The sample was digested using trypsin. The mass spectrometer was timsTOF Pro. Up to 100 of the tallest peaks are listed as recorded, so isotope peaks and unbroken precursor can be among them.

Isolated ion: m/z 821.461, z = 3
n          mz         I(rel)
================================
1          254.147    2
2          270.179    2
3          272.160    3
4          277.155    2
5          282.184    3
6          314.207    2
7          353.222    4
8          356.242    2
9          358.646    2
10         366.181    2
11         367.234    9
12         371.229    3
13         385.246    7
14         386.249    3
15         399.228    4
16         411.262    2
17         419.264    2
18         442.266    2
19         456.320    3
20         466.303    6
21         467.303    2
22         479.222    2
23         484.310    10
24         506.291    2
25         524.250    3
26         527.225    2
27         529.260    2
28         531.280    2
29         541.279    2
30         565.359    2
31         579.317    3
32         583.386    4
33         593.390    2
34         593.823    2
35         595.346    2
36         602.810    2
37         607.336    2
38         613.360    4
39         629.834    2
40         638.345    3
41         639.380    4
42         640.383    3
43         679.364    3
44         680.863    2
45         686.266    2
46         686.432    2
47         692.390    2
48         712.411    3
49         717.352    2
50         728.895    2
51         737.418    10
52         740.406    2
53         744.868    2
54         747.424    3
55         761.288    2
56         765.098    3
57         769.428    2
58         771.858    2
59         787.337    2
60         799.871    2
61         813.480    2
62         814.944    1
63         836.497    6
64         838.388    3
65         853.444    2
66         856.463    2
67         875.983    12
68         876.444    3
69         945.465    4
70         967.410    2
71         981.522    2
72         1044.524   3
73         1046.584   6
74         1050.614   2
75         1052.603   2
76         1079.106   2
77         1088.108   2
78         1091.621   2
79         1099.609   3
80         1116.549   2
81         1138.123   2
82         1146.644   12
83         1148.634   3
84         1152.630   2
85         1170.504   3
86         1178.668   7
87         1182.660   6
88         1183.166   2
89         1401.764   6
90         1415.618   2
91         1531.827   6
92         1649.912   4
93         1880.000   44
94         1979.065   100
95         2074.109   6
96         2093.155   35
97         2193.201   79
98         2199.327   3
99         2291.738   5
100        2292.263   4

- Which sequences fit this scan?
  VAVTLVETTQELKDVVVTSFGVK
How sure: secure

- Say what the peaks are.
  270.179 [b3], 272.160 [internal AVT], 314.207 [internal VTL], 353.222 [b4-H2O], 371.229 [b4], 385.246 [internal AVTL], 386.249 [internal AVTL 13C], 442.266 [internal KDVV], 456.320 [a5], 466.303 [b5-H2O], 467.303 [b5-H2O 13C], 484.310 [b5], 583.386 [b6], 638.345 [y6], 712.411 [b7], 737.418 [y7], 813.480 [b8], 836.497 [y8], 875.983 [y16(2+)], 981.522 [y18-NH3(2+)], 1046.584 [y19(2+)], 1088.108 [y20-H2O(2+)], 1138.123 [y21-NH3(2+)], 1146.644 [y21(2+)], 1178.668 [y11], 1531.827 [y14-NH3], 1649.912 [y15], 1880.000 [y17], 1979.065 [y18], 2074.109 [y19-H2O], 2193.201 [y20]

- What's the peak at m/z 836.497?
  The ion y8 accounts for m/z 836.497: the last 8 residues (VVTSFGVK), charge 1+.

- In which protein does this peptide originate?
  TonB-linked outer membrane protein, SusC/RagA family (SAMN05444388_12128, A0A1M5VZ16), residues 91 to 113.